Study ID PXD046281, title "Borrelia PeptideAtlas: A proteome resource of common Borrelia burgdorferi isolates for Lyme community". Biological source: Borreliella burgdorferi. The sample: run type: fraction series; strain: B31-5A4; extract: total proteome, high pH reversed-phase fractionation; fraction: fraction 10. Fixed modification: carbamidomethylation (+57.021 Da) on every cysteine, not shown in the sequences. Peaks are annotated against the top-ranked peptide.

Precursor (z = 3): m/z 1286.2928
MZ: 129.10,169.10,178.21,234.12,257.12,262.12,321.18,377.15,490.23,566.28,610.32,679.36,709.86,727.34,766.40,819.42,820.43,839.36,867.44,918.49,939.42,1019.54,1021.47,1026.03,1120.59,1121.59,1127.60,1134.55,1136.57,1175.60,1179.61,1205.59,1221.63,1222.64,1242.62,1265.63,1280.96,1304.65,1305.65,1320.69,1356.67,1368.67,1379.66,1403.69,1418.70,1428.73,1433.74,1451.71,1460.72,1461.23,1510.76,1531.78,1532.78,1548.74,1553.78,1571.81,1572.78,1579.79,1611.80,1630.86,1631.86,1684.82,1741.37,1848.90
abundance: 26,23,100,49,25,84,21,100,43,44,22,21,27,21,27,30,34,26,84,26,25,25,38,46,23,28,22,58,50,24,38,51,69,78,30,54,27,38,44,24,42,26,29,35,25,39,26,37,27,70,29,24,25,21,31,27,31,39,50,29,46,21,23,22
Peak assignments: no ion series assigned
Peptide matches: no reliable match
Observed mass: 3855.857 Da